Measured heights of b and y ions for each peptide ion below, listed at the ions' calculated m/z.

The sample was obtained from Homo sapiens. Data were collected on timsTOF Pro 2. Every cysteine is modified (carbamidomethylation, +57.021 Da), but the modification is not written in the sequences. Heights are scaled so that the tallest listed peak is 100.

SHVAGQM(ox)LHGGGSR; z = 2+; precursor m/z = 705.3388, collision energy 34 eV
225.098	95	b_2
324.167	79	b_3
395.204	64	b_4
433.215	77	y_5
452.225	80	b_5
570.274	56	y_6
580.284	52	b_6
683.358	47	y_7
727.319	17	b_7
830.394	64	y_8
840.403	63	b_8
977.462	63	b_9
1015.474	40	y_10
1034.484	27	b_10
1086.511	100	y_11
1185.579	46	y_12
1235.559	65	b_13

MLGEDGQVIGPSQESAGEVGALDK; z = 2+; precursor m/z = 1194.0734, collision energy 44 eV
375.224	80	y_3
731.303	22	b_7
830.371	10	b_8
943.455	27	b_9
946.484	46	y_10
1000.477	10	b_10
1184.562	47	b_12
1444.691	100	y_15

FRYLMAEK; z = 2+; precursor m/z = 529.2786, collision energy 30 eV
276.155	19	y_2
304.177	16	b_2
347.193	14	y_3
467.240	16	b_3
478.233	2	y_4
580.324	39	b_4
591.317	5	y_5
711.365	78	b_5
754.380	32	y_6
782.402	56	b_6
910.482	4	y_7
911.444	100	b_7

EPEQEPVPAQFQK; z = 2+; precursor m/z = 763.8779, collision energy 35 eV
275.171	42	y_2
422.240	27	y_3
484.204	21	b_4
613.246	20	b_5
621.336	18	y_5
718.388	100	y_6
809.368	24	b_7
817.457	28	y_7
914.509	65	y_8
1043.552	36	y_9
1105.516	17	b_10
1171.611	11	y_10
1300.653	18	y_11
1380.643	4	b_12

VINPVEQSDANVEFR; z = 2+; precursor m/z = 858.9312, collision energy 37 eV
213.160	80	b_2
322.187	52	y_2
327.203	68	b_3
424.255	52	b_4
451.230	89	y_3
523.324	100	b_5
550.298	39	y_4
652.366	52	b_6
664.341	26	y_5
735.378	65	y_6
780.425	27	b_7
850.405	95	y_7
867.457	63	b_8
937.437	62	y_8
982.484	57	b_9
1053.521	58	b_10
1065.496	89	y_9
1167.564	23	b_11
1194.539	37	y_10
1390.660	56	y_12
1395.675	24	b_13
1504.703	26	y_13

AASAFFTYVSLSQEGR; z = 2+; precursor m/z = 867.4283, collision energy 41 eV
230.114	19	b_3
232.140	16	y_2
301.151	24	b_4
361.183	19	y_3
448.219	36	b_5
489.242	14	y_4
576.274	47	y_5
595.287	14	b_6
689.358	31	y_6
696.335	17	b_7
776.390	100	y_7
859.398	19	b_8
875.458	53	y_8
958.467	17	b_9
1038.521	38	y_9
1045.499	11	b_10
1139.569	30	y_10
1158.583	13	b_11
1245.615	8	b_12
1286.638	14	y_11
1433.706	23	y_12
1591.775	10	y_14

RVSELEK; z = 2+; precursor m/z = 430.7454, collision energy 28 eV
276.155	28	y_2
343.209	23	b_3
389.239	37	y_3
472.251	77	b_4
518.282	13	y_4
585.336	90	b_5
605.314	32	y_5
704.383	22	y_6
714.378	100	b_6

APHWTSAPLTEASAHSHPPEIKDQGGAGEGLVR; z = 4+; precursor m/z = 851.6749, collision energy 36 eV
492.235	70	b_4
573.336	100	y_5
593.812	59	y_12++
650.354	59	y_13++
680.315	27	b_6
811.928	97	y_16++
815.437	25	y_9
848.405	68	b_8
880.458	60	y_17++
943.496	31	y_10
992.503	77	y_19++
1058.522	23	y_11
1327.170	48	y_26++

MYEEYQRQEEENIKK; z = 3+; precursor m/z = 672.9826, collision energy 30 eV
295.111	25	b_2
424.154	5	b_3
587.315	30	y_9++
631.377	26	y_5
651.344	21	y_10++
732.876	12	y_11++
760.420	22	y_6
797.397	50	y_12++
861.918	100	y_13++
889.463	16	y_7
943.450	28	y_14++
1257.521	12	b_9

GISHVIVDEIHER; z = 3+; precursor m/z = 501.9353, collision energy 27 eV
221.114	47	y_3++
277.656	34	y_4++
304.162	42	y_2
395.204	12	b_4
441.220	100	y_3
449.225	33	y_7++
475.751	44	b_9++
494.272	58	b_5
505.767	74	y_8++
554.305	50	y_4
555.301	71	y_9++
607.356	71	b_6
623.831	36	y_10++
665.344	12	b_12++
667.347	60	y_11++
683.347	54	y_5
706.425	32	b_7
723.889	14	y_12++
798.374	36	y_6
821.452	36	b_8
897.442	47	y_7
950.494	60	b_9
1010.527	22	y_8
1109.595	24	y_9